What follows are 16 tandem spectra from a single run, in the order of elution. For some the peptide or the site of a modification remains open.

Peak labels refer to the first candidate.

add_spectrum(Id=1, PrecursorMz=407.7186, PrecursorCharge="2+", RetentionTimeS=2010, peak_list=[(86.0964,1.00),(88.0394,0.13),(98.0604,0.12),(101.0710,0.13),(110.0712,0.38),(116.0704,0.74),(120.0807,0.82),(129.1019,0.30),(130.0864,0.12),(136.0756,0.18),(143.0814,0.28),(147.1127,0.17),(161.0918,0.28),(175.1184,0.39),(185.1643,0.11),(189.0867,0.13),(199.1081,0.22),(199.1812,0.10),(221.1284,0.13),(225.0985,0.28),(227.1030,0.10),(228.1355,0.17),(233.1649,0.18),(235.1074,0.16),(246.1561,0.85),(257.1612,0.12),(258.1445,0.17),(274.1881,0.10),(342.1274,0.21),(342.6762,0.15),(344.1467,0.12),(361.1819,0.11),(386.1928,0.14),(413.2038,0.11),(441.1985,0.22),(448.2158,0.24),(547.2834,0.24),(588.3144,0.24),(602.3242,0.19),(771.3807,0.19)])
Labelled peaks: 147.1127 y1 | 227.1030 b2 | 342.1274 b3 | 441.1985 b4 | 129.1019 y1-H2O | 130.0864 y1-NH3 | 257.1612 y2-H2O | 258.1445 y2-NH3 | 199.1081 a2 | 413.2038 a4 | 88.0394 immonium D | 101.0710 immonium Q
Best match: PEDVVQK 0.60

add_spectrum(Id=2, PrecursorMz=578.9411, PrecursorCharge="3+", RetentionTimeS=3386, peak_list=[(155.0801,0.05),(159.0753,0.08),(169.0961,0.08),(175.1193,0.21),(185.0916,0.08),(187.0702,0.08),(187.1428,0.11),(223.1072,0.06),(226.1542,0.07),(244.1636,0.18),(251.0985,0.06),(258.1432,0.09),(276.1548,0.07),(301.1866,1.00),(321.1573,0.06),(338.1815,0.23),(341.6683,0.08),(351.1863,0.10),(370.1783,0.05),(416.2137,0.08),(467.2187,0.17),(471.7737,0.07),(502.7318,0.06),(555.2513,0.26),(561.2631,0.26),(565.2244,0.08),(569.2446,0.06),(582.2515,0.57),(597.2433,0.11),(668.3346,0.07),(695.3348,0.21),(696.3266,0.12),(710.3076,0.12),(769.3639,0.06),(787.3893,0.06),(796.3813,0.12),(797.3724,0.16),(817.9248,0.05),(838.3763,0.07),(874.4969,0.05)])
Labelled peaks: 175.1193 y1 | 338.1815 y2 | 467.2187 y3 | 582.2515 y4 | 695.3348 y5 | 796.3813 y6 | 187.0702 b2 | 597.2433 b5 | 838.3763 b8 | 321.1573 y2-NH3 | 565.2244 y4-NH3 | 159.0753 a2 | 569.2446 a5
Best match: GELHC[+57.0215]IGATTLN[+0.9840]EYR 0.98
Formula: C73H115N21O26S

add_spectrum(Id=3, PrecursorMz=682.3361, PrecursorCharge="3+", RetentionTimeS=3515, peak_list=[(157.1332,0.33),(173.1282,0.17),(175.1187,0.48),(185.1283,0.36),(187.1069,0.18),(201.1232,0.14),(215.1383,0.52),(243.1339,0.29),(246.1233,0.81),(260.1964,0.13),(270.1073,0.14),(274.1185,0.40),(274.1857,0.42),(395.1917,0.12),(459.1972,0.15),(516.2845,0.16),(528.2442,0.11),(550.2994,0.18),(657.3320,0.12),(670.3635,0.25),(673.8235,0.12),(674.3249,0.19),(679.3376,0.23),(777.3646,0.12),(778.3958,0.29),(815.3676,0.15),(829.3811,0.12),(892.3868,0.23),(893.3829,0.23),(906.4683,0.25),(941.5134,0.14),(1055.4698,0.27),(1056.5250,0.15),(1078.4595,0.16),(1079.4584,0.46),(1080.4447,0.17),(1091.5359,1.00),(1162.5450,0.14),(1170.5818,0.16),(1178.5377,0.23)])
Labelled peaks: 175.1187 y1 | 670.3635 y6 | 941.5134 y9 | 1170.5818 y11 | 243.1339 b2 | 215.1383 a2
Best match: EIIETM[+15.9949]AANN[+0.9840]GTLGTHSIR 0.75

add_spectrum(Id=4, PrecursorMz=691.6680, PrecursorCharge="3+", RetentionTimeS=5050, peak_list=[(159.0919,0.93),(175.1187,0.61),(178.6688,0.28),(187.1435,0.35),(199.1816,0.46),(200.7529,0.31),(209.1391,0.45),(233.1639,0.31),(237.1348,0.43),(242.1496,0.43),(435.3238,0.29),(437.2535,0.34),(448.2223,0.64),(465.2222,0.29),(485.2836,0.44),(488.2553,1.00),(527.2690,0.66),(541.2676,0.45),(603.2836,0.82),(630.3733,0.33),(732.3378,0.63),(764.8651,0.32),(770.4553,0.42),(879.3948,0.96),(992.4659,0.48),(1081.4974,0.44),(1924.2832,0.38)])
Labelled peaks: 175.1187 y1 | 488.2553 y5 | 603.2836 y6 | 732.3378 y7 | 879.3948 y8 | 992.4659 y9 | 237.1348 b2 | 437.2535 b4 | 448.2223 b8 2+ | 541.2676 b9 2+ | 209.1391 a2 | 159.0919 immonium W
Best match: HVTVHYTGWLFEN[+0.9840]GQAGR 0.99
Formula: C94H133N27O27

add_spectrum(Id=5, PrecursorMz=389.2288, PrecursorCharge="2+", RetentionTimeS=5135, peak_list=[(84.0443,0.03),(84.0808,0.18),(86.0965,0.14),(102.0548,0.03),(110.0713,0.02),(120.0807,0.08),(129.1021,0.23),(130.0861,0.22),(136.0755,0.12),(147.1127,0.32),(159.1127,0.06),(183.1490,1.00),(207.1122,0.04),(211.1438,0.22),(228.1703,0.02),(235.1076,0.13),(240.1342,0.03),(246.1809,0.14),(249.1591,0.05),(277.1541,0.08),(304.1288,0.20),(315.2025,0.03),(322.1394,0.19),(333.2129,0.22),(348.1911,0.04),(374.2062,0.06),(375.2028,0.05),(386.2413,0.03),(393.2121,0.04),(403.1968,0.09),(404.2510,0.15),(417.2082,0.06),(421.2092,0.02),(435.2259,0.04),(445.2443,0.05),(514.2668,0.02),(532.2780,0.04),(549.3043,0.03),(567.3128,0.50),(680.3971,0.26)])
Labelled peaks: 147.1127 y1 | 246.1809 y2 | 333.2129 y3 | 404.2510 y4 | 567.3128 y5 | 680.3971 y6 | 211.1438 b2 | 374.2062 b3 | 445.2443 b4 | 532.2780 b5 | 129.1021 y1-H2O | 130.0861 y1-NH3 | 228.1703 y2-H2O | 315.2025 y3-H2O | 386.2413 y4-H2O | 549.3043 y5-H2O | 514.2668 b5-H2O | 183.1490 a2 | 207.1122 internal YA-CO | 235.1076 internal YA | 249.1591 internal IY-CO | 277.1541 internal IY | 304.1288 internal YAS-H2O | 322.1394 internal YAS | 348.1911 internal IYA | 421.2092 internal YASV | 435.2259 internal IYAS | 84.0808 immonium K-NH3 | 86.0965 immonium L/I | 136.0755 immonium Y
Best match: PIYASVK 0.99
Formula: C37H60N8O10
Termini: one end was not made by the enzyme

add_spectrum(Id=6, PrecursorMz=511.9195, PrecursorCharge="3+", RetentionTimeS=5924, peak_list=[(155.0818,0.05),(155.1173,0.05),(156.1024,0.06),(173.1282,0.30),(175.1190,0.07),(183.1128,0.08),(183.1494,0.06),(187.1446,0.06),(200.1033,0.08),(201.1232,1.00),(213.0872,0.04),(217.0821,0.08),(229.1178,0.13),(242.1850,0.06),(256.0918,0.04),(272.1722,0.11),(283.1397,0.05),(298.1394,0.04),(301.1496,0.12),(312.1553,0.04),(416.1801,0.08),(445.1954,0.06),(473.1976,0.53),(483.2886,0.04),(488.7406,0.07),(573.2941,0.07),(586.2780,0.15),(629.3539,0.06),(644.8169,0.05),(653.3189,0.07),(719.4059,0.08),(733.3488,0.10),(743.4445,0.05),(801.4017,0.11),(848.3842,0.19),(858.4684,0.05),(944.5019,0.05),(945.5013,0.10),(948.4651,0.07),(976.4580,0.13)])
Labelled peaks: 301.1496 y3 | 416.1801 y4 | 473.1976 y5 | 586.2780 y6 | 733.3488 y7 | 848.3842 y8 | 976.4580 y9 | 488.7406 y9 2+ | 653.3189 y12 2+ | 229.1178 b2 | 445.1954 b4 | 801.4017 b7 | 948.4651 b8 | 283.1397 y3-H2O | 644.8169 y12-NH3 2+ | 201.1232 a2 | 217.0821 internal DT | 242.1850 internal LK
Best match: DLDTLKDFIGDN[-17.0265]GK 0.75

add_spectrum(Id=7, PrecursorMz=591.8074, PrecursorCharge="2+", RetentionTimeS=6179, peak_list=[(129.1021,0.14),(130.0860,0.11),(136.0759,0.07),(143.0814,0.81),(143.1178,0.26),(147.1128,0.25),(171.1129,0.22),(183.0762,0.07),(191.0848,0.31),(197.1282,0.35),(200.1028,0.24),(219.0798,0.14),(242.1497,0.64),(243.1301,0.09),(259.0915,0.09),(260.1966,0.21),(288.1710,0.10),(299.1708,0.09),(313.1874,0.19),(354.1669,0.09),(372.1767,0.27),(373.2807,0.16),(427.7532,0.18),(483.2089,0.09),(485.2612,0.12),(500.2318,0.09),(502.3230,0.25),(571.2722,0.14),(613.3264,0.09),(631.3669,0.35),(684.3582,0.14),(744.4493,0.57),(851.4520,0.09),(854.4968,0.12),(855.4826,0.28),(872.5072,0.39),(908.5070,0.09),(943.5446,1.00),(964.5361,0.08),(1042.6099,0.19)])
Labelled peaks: 147.1128 y1 | 260.1966 y2 | 502.3230 y4 | 851.4520 y7 | 964.5361 y8 | 219.0798 b2 | 129.1021 y1-H2O | 130.0860 y1-NH3 | 191.0848 a2 | 136.0759 immonium Y
Best match: SMLDAYIELK 0.99
Formula: C53H87N11O17S
Termini: one end was not made by the enzyme

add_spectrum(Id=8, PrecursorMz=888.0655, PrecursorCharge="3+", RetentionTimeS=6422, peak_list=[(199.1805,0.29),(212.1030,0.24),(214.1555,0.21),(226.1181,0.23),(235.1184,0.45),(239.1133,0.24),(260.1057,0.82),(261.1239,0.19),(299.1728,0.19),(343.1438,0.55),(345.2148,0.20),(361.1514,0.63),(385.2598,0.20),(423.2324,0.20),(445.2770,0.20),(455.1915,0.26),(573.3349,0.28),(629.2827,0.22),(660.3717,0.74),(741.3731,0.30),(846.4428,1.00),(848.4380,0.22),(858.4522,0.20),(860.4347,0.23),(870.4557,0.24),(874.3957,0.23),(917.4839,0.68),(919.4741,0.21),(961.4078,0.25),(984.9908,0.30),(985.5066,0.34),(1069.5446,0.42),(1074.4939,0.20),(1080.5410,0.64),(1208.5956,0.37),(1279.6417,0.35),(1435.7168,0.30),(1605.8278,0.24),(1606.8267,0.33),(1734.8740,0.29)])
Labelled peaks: 874.3957 y7 | 961.4078 y8 | 1074.4939 y9
Best match: YTM[+15.9949]GQPYIYPQNDLSYSGNFMR at M+1 0.55

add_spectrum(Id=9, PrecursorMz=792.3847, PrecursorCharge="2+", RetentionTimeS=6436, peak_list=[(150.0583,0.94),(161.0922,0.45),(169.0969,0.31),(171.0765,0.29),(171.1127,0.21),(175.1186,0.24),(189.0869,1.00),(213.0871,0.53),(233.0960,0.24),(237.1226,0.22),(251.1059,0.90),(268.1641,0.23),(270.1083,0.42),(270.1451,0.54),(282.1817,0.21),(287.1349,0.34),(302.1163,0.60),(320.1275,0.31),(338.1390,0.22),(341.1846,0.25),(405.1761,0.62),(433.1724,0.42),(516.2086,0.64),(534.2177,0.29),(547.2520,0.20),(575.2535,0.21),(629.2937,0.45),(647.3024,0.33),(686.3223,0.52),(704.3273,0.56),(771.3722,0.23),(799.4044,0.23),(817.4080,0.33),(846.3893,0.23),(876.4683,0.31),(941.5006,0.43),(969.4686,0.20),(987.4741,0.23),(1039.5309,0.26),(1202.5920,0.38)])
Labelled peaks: 150.0583 y1 | 251.1059 y2 | 338.1390 y3 | 575.2535 b6 | 846.3893 b9 | 233.0960 y2-H2O | 320.1275 y3-H2O | 771.3722 b8-H2O | 547.2520 a6 | 270.1083 internal PDG | 433.1724 internal PDGY | 534.2177 internal PDGYT | 647.3024 internal PDGYTI
Best match: AAPDGYTIGISTVSTM 0.90
Formula: C68H110N16O25S
Termini: one end was not made by the enzyme

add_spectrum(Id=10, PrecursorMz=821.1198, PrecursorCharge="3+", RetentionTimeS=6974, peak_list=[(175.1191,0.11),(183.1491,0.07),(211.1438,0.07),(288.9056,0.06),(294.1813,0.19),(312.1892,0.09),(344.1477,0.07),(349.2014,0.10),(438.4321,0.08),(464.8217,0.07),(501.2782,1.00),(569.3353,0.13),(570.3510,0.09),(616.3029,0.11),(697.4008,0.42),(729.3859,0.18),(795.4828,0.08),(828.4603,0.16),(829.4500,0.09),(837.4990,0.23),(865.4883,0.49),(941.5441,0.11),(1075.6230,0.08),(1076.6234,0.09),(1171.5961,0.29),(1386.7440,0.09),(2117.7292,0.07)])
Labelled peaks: 175.1191 y1 | 501.2782 y4 | 616.3029 y5 | 729.3859 y6 | 828.4603 y7 | 941.5441 y8 | 1171.5961 y10 | 569.3353 b5 | 697.4008 b6 | 349.2014 b6 2+ | 865.4883 b8 | 1075.6230 b10 | 837.4990 a8 | 183.1491 internal PI-CO | 211.1438 internal PI | 294.1813 internal PIT-H2O | 312.1892 internal PIT | 344.1477 internal LN[+0.9840]D | 1076.6234 b10 M+1
Best match: RVELAQPAPITLN[+0.9840]DLVIDPQTR at M+1 0.90
Formula: C108H182N30O35

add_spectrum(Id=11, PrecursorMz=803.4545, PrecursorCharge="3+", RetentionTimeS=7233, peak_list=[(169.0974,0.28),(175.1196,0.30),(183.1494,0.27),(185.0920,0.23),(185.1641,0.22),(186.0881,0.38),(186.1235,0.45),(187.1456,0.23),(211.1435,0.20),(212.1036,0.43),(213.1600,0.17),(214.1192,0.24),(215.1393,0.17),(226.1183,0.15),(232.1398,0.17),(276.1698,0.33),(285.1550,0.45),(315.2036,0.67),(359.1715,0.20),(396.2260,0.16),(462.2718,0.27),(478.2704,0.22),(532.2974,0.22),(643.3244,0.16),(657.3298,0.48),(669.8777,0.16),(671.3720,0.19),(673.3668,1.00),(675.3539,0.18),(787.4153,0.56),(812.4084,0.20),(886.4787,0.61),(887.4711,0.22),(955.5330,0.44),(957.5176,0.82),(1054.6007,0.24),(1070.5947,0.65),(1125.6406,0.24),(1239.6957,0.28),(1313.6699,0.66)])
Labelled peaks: 315.2036 y3 | 462.2718 y4 | 673.3668 y6 | 787.4153 y7 | 886.4787 y8 | 957.5176 y9 | 1070.5947 y10 | 276.1698 b2 | 955.5330 b9 | 478.2704 b9 2+ | 1054.6007 b10 | 1125.6406 b11 | 1239.6957 b12 | 669.8777 b13 2+ | 169.0974 internal PA | 183.1494 internal PI-CO | 185.1641 internal VI-CO | 186.0881 internal AN | 186.1235 internal NV-CO | 211.1435 internal PI | 212.1036 internal NP | 213.1600 internal VI | 214.1192 internal NV | 285.1550 internal ANV | 359.1715 internal PNF | 396.2260 internal PIAN
Best match: FKPIANVANVANVIAVNPNFPAK 0.99
Formula: C112H178N30O29
Termini: one end was not made by the enzyme

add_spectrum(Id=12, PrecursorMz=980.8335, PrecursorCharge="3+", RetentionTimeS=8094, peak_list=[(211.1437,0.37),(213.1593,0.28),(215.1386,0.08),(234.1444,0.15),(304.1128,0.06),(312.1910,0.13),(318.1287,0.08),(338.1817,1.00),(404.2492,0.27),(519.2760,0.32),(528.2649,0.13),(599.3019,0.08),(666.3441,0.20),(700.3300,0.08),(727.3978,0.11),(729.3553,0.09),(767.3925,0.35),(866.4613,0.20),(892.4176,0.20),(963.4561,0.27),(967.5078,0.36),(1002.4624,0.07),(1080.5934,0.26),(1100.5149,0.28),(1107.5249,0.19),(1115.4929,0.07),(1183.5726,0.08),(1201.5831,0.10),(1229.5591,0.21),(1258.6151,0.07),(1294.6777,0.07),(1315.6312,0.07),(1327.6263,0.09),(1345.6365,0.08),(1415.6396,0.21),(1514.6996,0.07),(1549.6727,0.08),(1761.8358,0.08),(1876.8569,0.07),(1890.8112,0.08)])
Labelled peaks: 234.1444 y2 | 404.2492 y4 | 519.2760 y5 | 666.3441 y6 | 767.3925 y7 | 866.4613 y8 | 967.5078 y9 | 1080.5934 y10 | 1294.6777 y12 | 213.1593 b2 | 1201.5831 b11 | 1258.6151 b12 | 1345.6365 b13 | 1761.8358 b17 | 1183.5726 b11-H2O | 1327.6263 b13-H2O | 215.1386 internal LT | 304.1128 internal STD
Best match: VLYDGNTHTSIGSLSTDVLTVTFN[+0.9840]GLSK 0.99
Formula: C129H206N32O46

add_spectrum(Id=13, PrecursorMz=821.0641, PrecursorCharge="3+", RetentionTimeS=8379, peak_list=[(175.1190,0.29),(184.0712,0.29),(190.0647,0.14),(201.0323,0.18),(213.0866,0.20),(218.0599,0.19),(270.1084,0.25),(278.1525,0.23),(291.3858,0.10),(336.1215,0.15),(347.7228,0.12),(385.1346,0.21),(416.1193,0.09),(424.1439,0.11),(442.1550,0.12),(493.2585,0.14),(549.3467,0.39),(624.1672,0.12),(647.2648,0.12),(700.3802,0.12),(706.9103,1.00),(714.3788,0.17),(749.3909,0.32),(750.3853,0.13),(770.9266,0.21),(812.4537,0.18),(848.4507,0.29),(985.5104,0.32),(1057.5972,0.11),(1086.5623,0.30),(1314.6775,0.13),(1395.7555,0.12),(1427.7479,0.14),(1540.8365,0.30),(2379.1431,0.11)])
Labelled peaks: 278.1525 y2 | 749.3909 y7 | 848.4507 y8 | 985.5104 y9 | 493.2585 y9 2+ | 1086.5623 y10 | 1314.6775 y12 | 1427.7479 y13 | 714.3788 y13 2+ | 1540.8365 y14 | 770.9266 y14 2+ | 218.0599 b2 | 190.0647 a2 | 270.1084 internal GPN[+0.9840] | 385.1346 internal PN[+0.9840]GD | 647.2648 internal PN[+0.9840]GDYV
Best match: GC[+57.0215]GPN[+0.9840]GDYVLLDLTHVGAETIMK 0.90
Formula: C106H169N27O36S2

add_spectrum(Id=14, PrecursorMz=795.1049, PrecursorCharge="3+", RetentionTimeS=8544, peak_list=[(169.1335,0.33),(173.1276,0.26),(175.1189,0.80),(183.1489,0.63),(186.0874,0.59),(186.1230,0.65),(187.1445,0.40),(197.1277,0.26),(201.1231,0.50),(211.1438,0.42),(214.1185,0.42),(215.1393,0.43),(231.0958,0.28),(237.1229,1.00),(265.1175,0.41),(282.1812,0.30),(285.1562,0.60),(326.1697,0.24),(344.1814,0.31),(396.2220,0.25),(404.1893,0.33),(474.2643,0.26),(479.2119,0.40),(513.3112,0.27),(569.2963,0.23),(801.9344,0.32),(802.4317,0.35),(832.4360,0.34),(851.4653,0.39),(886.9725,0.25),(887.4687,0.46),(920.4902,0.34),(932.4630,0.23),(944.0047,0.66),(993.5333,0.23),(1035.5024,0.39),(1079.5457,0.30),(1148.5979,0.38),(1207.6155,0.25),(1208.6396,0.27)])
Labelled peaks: -
Best match: no confident match

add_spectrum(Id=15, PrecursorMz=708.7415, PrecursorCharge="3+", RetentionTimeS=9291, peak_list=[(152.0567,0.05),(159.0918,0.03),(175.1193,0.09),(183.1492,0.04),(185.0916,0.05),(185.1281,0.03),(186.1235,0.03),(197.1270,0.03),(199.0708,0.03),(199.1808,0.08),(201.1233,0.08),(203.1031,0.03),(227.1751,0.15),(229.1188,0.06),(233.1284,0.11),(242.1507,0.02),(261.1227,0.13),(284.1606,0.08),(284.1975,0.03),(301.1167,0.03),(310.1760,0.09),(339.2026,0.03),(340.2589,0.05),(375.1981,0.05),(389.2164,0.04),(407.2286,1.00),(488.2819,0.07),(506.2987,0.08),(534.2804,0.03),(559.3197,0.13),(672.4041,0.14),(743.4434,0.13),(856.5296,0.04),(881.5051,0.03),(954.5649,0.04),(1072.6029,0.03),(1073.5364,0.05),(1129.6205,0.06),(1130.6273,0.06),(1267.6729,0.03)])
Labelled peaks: 175.1193 y1 | 375.1981 y3 | 488.2819 y4 | 559.3197 y5 | 672.4041 y6 | 743.4434 y7 | 856.5296 y8 | 1072.6029 y10 | 1129.6205 y11 | 227.1751 b2 | 340.2589 b3 | 881.5051 b9 | 199.1808 a2 | 242.1507 internal IGA | 284.1975 internal IIG | 301.1167 internal N[+0.9840]GQ | 1130.6273 y11 M+1
Best match: ILIIGAN[+0.9840]GQLGSELALALAER at M+1 0.85
Formula: C94H163N25O30

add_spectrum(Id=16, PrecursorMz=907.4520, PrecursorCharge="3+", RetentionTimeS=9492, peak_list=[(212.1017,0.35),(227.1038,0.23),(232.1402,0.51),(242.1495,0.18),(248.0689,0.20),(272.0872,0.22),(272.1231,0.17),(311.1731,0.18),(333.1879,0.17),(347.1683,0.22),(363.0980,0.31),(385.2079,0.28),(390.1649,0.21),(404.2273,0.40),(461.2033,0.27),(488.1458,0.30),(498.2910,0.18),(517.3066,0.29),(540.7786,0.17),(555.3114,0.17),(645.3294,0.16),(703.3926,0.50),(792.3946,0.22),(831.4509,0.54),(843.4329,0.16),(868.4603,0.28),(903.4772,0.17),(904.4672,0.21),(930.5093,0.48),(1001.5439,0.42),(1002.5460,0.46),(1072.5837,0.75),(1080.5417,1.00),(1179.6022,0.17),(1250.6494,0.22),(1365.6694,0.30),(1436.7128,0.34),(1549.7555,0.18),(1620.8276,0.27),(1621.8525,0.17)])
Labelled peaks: 333.1879 y3 | 404.2273 y4 | 517.3066 y5 | 703.3926 y6 | 831.4509 y7 | 930.5093 y8 | 1001.5439 y9 | 1072.5837 y10 | 645.3294 b6 | 792.3946 b7 | 242.1495 internal AVA | 390.1649 internal PEY | 461.2033 internal APEY | 488.1458 internal PC[+57.0215]DD | 1002.5460 y9 M+1
Best match: LAPEYAFPTPC[+57.0215]DDAVAAVQWLAASR at M+1 0.90
Formula: C123H183N31O37S

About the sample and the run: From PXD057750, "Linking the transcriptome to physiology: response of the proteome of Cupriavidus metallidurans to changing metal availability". The sample derives from Cupriavidus metallidurans CH34. Sample details: medium: Tris-buffered mineral salt medium with sodium gluconate. Protease: trypsin. MS instrument: Orbitrap Exploris 480 | fragmentation: HCD.